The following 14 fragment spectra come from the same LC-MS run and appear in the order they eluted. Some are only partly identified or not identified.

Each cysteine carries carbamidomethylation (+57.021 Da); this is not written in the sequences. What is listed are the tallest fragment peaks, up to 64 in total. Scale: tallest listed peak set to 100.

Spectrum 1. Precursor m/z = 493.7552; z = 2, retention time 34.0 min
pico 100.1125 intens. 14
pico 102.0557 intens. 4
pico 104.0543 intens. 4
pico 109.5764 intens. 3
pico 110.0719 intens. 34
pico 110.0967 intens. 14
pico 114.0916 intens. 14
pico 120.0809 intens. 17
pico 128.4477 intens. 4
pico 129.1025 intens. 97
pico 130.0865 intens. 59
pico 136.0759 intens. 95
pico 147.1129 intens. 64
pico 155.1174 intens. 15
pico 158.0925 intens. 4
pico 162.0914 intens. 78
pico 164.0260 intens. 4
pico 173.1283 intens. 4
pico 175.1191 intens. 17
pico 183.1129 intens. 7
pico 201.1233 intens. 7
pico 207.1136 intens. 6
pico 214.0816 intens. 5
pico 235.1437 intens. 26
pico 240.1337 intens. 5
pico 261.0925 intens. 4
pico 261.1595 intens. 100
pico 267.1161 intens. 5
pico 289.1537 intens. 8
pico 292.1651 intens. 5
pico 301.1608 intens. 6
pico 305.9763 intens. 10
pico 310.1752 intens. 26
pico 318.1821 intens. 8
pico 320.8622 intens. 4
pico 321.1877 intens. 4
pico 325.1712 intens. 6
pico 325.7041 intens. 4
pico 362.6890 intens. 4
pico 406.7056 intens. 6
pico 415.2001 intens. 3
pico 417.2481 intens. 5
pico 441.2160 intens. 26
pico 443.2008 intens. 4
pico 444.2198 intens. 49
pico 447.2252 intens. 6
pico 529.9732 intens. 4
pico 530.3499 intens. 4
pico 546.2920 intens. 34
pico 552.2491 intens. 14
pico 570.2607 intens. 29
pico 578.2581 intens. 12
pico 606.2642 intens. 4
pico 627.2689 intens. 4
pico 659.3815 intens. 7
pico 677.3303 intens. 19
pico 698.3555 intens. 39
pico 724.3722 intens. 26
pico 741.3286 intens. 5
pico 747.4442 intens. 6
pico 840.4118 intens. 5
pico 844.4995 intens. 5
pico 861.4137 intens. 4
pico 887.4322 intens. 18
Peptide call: [+26.0157]-VYKEMYK (possible)
Measured neutral mass: 985.496 Da
Peak annotations: 261.1595 a2, 129.1025 y1-18, 136.0759 imm Y, 147.1129 y1, 130.0865 y1-17, 698.3555 y5, 546.2920 b4, 570.2607 y4, 441.2160 y3, 310.1752 y2, 677.3303 b5, 552.2491 y4-18, 289.1537 b2, 292.1651 y2-18, 417.2481 b3, 102.0557 imm E, 861.4137 y6, 261.0925 internal EM, 104.0543 imm M

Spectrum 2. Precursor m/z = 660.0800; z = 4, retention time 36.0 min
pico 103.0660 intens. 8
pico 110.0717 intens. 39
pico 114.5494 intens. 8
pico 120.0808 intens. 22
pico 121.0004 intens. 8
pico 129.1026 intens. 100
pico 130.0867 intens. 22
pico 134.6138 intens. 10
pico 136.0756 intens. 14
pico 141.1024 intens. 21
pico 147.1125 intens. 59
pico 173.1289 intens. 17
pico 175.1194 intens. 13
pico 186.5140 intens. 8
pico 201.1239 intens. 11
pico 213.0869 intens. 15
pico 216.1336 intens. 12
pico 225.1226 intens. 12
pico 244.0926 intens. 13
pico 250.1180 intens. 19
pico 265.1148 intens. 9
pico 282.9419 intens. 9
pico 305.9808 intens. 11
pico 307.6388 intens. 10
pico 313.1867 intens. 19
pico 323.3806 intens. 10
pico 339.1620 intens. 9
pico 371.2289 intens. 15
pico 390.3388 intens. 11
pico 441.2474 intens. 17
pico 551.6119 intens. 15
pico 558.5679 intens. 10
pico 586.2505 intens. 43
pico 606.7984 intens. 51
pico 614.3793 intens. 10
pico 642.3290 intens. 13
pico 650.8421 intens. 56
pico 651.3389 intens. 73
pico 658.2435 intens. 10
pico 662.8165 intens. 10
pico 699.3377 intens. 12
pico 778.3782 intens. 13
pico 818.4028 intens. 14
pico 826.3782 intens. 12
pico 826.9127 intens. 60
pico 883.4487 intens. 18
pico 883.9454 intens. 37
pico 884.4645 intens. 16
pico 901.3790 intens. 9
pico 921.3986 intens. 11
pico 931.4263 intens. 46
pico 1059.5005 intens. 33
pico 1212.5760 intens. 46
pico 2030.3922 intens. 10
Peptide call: APDMDQLVLPSKQPSSNKLHNCR as its M+2 isotope (probable); APDMDQ[+0.9840]LVLPSKQPSSNKLHNCR as its M+1 isotope (unlikely)
The 1 Da shift has two readings: isotope or deamidation.
Modifications: only the fixed ones; Elemental formula: C110H183N35O36S2; Calculated monoisotopic mass: 2634.3006 Da; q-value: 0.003; From protein: Mitochondrial amidoxime reducing component 2 (MTARC2, Q969Z3); Position in protein: 127-149; Measured neutral mass: 2636.291 Da (M+2 peak)
Peak annotations, assuming the first: 826.9127 y14^2+, 606.7984 y10^2+, 1212.5760 y10, 586.2505 y4, 110.0717 imm H, 883.9454 y15^2+ isotope, 141.1024 a2, 313.1867 internal PSK, 883.4487 y15^2+, 551.6119 y14^3+, 818.4028 y14-17^2+, 778.3782 y13^2+, 175.1194 y1, 699.3377 y5, 658.2435 b6

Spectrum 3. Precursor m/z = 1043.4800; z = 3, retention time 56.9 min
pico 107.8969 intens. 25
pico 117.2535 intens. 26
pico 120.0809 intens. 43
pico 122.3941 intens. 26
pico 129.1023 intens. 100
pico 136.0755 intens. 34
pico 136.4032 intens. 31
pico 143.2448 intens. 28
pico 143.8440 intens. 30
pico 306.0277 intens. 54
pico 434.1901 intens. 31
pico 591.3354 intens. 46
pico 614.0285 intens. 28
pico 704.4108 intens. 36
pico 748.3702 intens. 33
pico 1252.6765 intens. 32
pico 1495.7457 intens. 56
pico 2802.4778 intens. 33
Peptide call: KASPDGYDCYFDNVGGEFSNTVIGQMKK as its M+1 isotope (possible)
Measured neutral mass: 3127.418 Da (M+1 peak)
Peak annotations: 129.1023 y1-18, 1495.7457 y14, 591.3354 y5, 120.0809 imm F, 704.4108 y6, 136.0755 imm Y, 748.3702 y14^2+, 1252.6765 y11

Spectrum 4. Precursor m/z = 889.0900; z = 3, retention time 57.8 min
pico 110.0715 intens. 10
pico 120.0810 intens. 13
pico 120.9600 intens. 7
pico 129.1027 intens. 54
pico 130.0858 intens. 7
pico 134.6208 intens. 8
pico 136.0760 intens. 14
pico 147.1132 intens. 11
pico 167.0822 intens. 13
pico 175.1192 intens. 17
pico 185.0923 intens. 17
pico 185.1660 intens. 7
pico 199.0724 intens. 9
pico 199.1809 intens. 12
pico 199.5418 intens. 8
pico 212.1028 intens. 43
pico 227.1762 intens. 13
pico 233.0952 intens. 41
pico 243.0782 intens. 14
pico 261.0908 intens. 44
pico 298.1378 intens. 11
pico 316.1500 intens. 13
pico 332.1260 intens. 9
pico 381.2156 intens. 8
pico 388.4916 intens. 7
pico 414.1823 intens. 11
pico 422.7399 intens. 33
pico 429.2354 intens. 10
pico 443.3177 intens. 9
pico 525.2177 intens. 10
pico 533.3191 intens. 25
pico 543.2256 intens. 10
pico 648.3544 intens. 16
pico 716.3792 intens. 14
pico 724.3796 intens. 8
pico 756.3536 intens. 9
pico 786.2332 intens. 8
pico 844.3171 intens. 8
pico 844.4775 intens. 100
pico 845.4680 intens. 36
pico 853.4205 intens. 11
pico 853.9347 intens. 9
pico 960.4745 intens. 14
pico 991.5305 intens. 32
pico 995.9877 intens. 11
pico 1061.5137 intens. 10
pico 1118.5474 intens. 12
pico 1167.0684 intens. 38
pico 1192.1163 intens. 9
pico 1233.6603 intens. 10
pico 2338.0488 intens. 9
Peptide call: EMAPNMAEWDQKELFPVDVMRK as its M+1 isotope (confident)
Modifications: none; Elemental formula: C117H182N30O35S3; Calculated monoisotopic mass: 2663.2546 Da; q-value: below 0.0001; From protein: Isobutyryl-CoA dehydrogenase, mitochondrial (ACAD8, Q9UKU7); Position in protein: 59-80; Measured neutral mass: 2664.248 Da (M+1 peak)
Peak annotations: 844.4775 y7, 129.1027 y1-18, 261.0908 b2, 212.1028 internal PN, 233.0952 a2, 1167.0684 y19^2+, 422.7399 y7^2+, 991.5305 y8, 533.3191 y4, 648.3544 y5, 960.4745 y15^2+, 243.0782 b2-18, 120.0810 imm F, 1118.5474 y18^2+, 995.9877 y16^2+, 147.1132 y1, 1233.6603 y10, 1061.5137 y17^2+, 525.2177 b5-18, 543.2256 b5, 332.1260 b3, 130.0858 y1-17

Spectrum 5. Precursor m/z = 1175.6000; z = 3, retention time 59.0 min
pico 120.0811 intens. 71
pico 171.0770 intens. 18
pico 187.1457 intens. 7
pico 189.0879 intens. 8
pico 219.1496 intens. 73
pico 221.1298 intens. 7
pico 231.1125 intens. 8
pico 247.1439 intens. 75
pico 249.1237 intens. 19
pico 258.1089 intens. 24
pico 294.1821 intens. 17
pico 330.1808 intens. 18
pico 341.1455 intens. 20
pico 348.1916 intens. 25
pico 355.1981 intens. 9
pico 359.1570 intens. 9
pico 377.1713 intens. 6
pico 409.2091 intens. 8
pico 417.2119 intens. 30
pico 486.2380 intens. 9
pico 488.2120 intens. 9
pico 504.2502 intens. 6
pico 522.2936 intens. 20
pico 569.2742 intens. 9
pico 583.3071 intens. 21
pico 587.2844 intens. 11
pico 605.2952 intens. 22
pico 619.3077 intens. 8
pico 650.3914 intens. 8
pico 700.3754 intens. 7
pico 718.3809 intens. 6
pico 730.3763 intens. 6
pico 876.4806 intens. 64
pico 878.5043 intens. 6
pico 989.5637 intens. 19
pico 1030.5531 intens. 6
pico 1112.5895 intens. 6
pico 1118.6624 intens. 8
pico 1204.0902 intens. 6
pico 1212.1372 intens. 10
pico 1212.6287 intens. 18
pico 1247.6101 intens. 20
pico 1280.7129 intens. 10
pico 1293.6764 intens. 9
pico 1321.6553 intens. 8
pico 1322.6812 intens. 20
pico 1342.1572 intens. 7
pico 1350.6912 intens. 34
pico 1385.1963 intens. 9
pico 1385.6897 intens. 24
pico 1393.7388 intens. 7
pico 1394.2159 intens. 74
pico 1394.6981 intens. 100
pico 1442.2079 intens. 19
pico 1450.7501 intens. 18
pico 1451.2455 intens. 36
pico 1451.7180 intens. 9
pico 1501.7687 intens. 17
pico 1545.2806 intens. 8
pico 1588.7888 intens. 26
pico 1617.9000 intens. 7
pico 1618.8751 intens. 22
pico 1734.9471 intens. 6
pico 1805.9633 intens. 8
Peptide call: VFTSSTISGGYAEYALAADHTVYKLPEKLDFK as its M+3 isotope (probable)
Modifications: none; Elemental formula: C163H245N37O50; Calculated monoisotopic mass: 3520.7766 Da; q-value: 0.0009; From protein: Quinone oxidoreductase (CRYZ, Q08257); Position in protein: 93-124; Measured neutral mass: 3523.778 Da (M+3 peak)
Peak annotations: 247.1439 b2, 219.1496 a2, 120.0811 imm F, 876.4806 y7, 417.2119 b4-18, 348.1916 b3, 258.1089 internal AAD, 1385.6897 y25-17^2+ isotope, 605.2952 b6-18, 583.3071 internal PEKLD, 522.2936 y4, 249.1237 internal FT, 989.5637 y8, 171.0770 internal TS-18, 330.1808 b3-18, 294.1821 y2, 1280.7129 y10, 1385.1963 y25-17^2+, 355.1981 internal PEK, 650.3914 y5, 189.0879 internal TS, 409.2091 y3, 1321.6553 y23^2+, 231.1125 internal FT-18, 1617.9000 y13, 221.1298 internal FT-28, 730.3763 internal PEKLDF, 718.3809 b7-18, 504.2502 b5-18

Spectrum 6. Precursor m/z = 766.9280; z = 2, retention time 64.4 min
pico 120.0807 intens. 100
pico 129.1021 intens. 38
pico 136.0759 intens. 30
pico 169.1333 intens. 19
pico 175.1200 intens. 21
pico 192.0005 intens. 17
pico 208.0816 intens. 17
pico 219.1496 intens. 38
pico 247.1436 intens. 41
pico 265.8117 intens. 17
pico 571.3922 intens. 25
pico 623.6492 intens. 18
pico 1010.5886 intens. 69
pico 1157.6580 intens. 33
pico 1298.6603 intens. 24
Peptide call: VFEFGGPEVLK[+42.0106]LR (possible)
Measured neutral mass: 1531.841 Da
Peak annotations: 120.0807 imm F, 1010.5886 y9, 247.1436 b2, 219.1496 a2, 1157.6580 y10, 571.3922 y4, 175.1200 y1

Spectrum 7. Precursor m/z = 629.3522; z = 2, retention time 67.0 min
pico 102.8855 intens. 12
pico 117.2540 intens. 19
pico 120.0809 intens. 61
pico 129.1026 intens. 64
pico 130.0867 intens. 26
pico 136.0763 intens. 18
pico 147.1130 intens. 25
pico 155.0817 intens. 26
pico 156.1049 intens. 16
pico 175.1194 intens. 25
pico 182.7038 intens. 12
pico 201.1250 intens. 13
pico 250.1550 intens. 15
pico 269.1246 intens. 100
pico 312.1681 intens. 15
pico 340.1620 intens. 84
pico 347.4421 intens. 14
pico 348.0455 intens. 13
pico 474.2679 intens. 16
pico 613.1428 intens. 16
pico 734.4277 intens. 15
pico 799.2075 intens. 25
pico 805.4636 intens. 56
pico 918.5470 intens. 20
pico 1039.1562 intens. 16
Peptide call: [+26.0157]-AGNALAFLGLER (probable)
Modifications: an acetaldehyde adduct on the N-terminus; Calculated monoisotopic mass: 1256.6877 Da; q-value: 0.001; From protein: 2-amino-3-carboxymuconate-6-semialdehyde decarboxylase (ACMSD, Q8TDX5); Position in protein: 321-332; Measured neutral mass: 1256.690 Da
Peak annotations: 269.1246 b3, 340.1620 b4, 120.0809 imm F, 805.4636 y7, 155.0817 b2, 175.1194 y1, 918.5470 y8, 474.2679 y4, 312.1681 a4, 734.4277 y6

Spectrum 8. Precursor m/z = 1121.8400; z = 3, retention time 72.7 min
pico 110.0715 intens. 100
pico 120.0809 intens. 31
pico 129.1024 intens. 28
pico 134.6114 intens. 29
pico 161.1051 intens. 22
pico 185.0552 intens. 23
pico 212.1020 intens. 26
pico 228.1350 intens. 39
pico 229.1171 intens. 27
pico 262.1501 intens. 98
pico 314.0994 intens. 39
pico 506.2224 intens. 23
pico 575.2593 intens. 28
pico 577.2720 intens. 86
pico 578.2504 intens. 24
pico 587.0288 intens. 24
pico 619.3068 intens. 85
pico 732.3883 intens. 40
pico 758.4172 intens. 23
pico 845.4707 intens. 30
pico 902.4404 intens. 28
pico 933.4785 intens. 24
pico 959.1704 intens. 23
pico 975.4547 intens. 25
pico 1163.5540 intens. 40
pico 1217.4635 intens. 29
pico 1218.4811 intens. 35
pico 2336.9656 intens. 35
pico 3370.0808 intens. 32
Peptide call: DSEDSYDIIFDLHNTTSNMGCTLILEDSR as its M+2 isotope (possible)
Measured neutral mass: 3362.498 Da (M+2 peak)
Peak annotations: 110.0715 imm H, 262.1501 y2, 619.3068 y5, 732.3883 y6, 1163.5540 y10, 314.0994 b3-18, 120.0809 imm F, 845.4707 y7, 229.1171 internal DI, 506.2224 y4, 185.0552 b2-18

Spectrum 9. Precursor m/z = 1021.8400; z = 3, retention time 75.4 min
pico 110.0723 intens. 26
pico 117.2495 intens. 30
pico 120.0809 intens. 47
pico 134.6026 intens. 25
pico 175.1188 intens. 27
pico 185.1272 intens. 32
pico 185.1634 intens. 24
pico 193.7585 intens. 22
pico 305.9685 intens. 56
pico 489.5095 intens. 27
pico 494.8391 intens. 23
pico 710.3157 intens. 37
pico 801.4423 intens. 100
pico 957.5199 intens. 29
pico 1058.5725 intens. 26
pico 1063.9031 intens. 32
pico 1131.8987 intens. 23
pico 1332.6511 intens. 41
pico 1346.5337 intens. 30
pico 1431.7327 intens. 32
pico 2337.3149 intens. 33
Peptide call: VESFEEVAREGADVIVNCTGVWAGALQR as its M+1 isotope (probable)
Modifications: only the fixed ones; Elemental formula: C132H208N38O44S; Calculated monoisotopic mass: 3061.4927 Da; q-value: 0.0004; From protein: D-amino-acid oxidase (DAO, P14920); Position in protein: 164-191; Measured neutral mass: 3062.498 Da (M+1 peak)
Peak annotations: 801.4423 y7, 120.0809 imm F, 1332.6511 y12, 710.3157 b13^2+, 185.1272 internal AL, 1431.7327 y13, 957.5199 y9, 175.1188 y1, 1058.5725 y10

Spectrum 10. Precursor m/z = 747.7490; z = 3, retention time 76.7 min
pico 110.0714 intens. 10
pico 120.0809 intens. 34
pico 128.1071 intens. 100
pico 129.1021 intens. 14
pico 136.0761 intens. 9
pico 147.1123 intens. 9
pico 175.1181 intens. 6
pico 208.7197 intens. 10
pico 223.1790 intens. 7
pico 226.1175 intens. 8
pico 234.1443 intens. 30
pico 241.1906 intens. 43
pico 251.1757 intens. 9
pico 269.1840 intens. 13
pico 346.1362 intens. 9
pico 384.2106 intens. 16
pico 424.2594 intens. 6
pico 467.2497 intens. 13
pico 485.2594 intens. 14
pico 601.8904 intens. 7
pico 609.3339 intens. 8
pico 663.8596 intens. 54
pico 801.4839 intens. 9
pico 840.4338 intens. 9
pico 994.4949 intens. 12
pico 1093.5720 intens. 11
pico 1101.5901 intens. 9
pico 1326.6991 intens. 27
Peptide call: [+42.0106]-ILDTFLGLPQYHGLQVAVSK (possible)
Measured neutral mass: 2240.225 Da
Peak annotations: 128.1071 a1, 663.8596 y12^2+, 241.1906 a2, 120.0809 imm F, 234.1443 y2, 1326.6991 y12, 384.2106 b3, 485.2594 b4, 129.1021 y1-18, 269.1840 b2, 467.2497 b4-18, 110.0714 imm H, 1101.5901 y10, 251.1757 b2-18, 801.4839 y8, 136.0761 imm Y, 147.1123 y1, 226.1175 internal PQ

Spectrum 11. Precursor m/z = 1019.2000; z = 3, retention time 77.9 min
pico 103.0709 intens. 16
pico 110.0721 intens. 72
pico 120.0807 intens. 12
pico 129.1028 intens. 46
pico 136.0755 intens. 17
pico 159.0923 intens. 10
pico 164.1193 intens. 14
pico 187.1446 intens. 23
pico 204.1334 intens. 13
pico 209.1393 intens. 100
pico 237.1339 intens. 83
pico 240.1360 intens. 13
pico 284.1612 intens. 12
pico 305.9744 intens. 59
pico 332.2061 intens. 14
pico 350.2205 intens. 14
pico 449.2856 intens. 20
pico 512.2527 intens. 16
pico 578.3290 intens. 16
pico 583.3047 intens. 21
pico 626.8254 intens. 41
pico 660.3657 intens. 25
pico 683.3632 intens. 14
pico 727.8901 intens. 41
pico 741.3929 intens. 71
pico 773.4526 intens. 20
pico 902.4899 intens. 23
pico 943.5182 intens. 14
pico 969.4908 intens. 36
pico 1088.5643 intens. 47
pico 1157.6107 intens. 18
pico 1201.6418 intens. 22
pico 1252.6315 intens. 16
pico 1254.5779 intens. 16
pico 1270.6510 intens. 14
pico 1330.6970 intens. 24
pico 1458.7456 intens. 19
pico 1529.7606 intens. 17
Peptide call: HVLVEYPMTLSLAAAQELWELAEQKGK as its M+1 isotope (confident)
Modifications: none; Elemental formula: C139H220N34O41S; Calculated monoisotopic mass: 3053.5896 Da; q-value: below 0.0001; From protein: Biliverdin reductase A (BLVRA, P53004); Position in protein: 93-119; Measured neutral mass: 3054.578 Da (M+1 peak)
Peak annotations: 209.1393 a2, 237.1339 b2, 110.0721 imm H, 741.3929 b6, 1088.5643 y9, 129.1028 y1-18, 626.8254 b11-18^2+, 727.8901 b13^2+, 969.4908 b8, 660.3657 y6, 1330.6970 y11, 902.4899 y8, 1201.6418 y10, 583.3047 b10-18^2+, 449.2856 b4, 773.4526 y7, 1458.7456 y12, 1157.6107 y21^2+, 136.0755 imm Y, 1252.6315 b11-18, 578.3290 b5, 332.2061 b3-18, 1270.6510 b11, 683.3632 b12-18^2+, 350.2205 b3, 204.1334 y2, 159.0923 imm W

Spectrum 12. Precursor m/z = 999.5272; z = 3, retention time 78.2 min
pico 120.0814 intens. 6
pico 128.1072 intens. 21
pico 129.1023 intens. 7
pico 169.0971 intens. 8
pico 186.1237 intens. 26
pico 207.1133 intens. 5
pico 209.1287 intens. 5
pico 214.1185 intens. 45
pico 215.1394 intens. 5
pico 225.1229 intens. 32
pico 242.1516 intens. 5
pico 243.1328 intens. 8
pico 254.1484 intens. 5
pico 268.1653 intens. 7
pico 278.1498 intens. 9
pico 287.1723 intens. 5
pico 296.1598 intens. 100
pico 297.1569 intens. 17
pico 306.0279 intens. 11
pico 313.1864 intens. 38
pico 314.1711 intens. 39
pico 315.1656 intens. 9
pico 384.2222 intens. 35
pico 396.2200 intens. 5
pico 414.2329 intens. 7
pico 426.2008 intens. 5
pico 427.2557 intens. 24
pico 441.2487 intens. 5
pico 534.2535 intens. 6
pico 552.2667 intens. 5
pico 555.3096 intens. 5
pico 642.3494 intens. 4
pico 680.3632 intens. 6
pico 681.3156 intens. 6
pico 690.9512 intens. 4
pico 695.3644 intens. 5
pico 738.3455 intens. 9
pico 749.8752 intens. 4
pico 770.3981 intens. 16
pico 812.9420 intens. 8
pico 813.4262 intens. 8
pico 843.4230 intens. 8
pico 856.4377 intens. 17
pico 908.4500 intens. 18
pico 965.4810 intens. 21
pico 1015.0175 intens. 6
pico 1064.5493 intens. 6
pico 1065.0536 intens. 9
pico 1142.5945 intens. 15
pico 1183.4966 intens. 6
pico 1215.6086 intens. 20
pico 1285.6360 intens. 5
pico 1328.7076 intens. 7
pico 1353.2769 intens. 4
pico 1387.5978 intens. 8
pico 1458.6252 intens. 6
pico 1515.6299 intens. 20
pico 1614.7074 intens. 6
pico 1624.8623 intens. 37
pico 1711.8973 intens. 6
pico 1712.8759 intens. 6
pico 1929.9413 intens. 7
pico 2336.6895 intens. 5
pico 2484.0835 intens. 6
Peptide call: [+42.0106]-ISALQSAGVVVSMSPAQLGTTIYKEFEK (probable)
Modifications: acetylation on the N-terminus; Elemental formula: C134H218N32O43S; Calculated monoisotopic mass: 2995.5576 Da; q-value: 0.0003; From protein: Succinate--CoA ligase [ADP/GDP-forming] subunit alpha, mitochondrial (SUCLG1, P53597); Position in protein: 315-342; Measured neutral mass: 2995.560 Da
Peak annotations: 296.1598 b3-18, 314.1711 b3, 313.1864 internal ALQ, 1624.8623 y14, 225.1229 b2-18, 427.2557 b4, 128.1072 a1, 965.4810 y17^2+, 1215.6086 y10, 856.4377 y15^2+, 297.1569 internal PAQ, 770.3981 b8, 1142.5945 y21^2+, 1065.0536 y19^2+ isotope, 315.1656 internal SAGV, 843.4230 y6, 812.9420 y14^2+, 169.0971 internal PA, 243.1328 b2, 129.1023 y1-18, 1929.9413 y17, 1328.7076 y11, 1015.0175 y18^2+, 120.0814 imm F, 680.3632 y5, 1064.5493 y19^2+, 1711.8973 y15, 534.2535 y4-18, 695.3644 b7-18, 552.2667 y4, 242.1516 internal LQ, 555.3096 b5, 215.1394 a2, 642.3494 b6

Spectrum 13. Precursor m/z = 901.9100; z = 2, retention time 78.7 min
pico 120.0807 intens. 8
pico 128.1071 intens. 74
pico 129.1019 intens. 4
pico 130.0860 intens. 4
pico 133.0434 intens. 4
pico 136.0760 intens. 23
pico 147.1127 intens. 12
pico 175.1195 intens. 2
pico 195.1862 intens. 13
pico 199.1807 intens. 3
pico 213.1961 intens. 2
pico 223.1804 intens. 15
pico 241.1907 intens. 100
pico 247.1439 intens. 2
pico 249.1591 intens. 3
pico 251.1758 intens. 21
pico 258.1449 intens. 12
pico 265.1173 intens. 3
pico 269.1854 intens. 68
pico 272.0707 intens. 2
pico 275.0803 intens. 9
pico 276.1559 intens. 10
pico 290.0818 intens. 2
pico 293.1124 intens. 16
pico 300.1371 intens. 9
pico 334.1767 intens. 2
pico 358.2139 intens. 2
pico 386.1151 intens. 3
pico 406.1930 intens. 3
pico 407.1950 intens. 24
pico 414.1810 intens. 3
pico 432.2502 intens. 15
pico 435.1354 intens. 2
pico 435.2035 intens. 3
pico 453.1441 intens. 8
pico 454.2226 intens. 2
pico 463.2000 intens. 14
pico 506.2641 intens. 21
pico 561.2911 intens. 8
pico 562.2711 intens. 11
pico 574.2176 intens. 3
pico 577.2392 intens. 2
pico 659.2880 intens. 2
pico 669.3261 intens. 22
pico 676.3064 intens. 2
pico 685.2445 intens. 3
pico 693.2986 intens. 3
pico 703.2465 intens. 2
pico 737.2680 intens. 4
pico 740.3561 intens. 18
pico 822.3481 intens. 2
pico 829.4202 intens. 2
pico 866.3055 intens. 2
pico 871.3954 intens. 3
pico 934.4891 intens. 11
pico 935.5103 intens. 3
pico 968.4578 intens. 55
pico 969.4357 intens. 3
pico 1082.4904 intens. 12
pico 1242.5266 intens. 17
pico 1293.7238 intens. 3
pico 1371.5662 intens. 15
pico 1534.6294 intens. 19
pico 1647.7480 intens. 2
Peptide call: [+42.0106]-LLYECNPMAYVMEK (likely)
Measured neutral mass: 1801.805 Da
Peak annotations: 241.1907 a2, 128.1071 a1, 269.1854 b2, 968.4578 y8, 407.1950 y3, 136.0760 imm Y, 669.3261 y5, 506.2641 y4, 251.1758 b2-18, 1534.6294 y12, 740.3561 y6, 1242.5266 y10, 293.1124 internal YE, 432.2502 b3, 1371.5662 y11, 463.2000 internal PMAY, 147.1127 y1, 258.1449 y2-18, 1082.4904 y9, 562.2711 internal PMAYV, 276.1559 y2, 275.0803 internal CN, 300.1371 internal PMA, 561.2911 b4, 453.1441 internal YEC, 133.0434 imm C(cam), 129.1019 y1-18, 130.0860 y1-17, 414.1810 internal NPMA, 406.1930 internal LYE, 265.1173 internal YE-28, 871.3954 y7, 334.1767 internal AYV, 290.0818 internal EC, 272.0707 internal EC-18, 435.1354 internal YEC-18

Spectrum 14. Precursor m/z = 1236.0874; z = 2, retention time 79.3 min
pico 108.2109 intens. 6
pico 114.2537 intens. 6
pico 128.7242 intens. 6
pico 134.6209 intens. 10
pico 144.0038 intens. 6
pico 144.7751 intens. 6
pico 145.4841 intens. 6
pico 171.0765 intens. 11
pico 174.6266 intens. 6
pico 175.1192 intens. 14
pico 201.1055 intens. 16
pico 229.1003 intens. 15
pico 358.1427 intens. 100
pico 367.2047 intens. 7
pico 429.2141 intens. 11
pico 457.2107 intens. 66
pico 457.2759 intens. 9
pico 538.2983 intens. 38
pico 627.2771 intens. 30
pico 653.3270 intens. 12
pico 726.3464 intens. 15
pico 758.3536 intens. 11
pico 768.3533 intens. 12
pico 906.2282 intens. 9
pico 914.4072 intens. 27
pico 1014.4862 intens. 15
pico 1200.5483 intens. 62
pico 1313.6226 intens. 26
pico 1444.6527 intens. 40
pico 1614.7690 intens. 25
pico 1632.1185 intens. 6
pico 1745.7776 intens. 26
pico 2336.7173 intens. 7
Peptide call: [+42.0106]-AGVPMEVMGLMLGEFVDDYTVR (likely)
Measured neutral mass: 2470.160 Da
Peak annotations: 358.1427 internal PME, 457.2107 internal VPME, 1200.5483 y10, 1444.6527 y12, 538.2983 y4, 627.2771 b6, 914.4072 b9, 1313.6226 y11, 1614.7690 y14, 201.1055 internal PM-28, 1014.4862 y8, 726.3464 b7, 229.1003 internal PM, 175.1192 y1, 653.3270 y5, 768.3533 y6, 171.0765 b2, 367.2047 b4

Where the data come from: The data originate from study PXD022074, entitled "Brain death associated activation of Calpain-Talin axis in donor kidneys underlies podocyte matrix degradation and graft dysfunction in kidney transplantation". Sample from Homo sapiens. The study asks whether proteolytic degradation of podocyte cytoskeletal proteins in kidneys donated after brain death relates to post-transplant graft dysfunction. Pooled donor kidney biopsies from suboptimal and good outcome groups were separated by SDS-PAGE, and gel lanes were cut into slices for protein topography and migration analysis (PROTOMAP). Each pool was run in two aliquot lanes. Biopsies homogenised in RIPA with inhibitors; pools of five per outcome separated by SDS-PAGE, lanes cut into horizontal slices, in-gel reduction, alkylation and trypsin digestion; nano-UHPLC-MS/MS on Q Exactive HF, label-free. The sample: run type: fraction series; material: kidney cortex biopsy, pooled; fraction: gel slice 16. For digestion, trypsin was used. The data come from Q Exactive HF.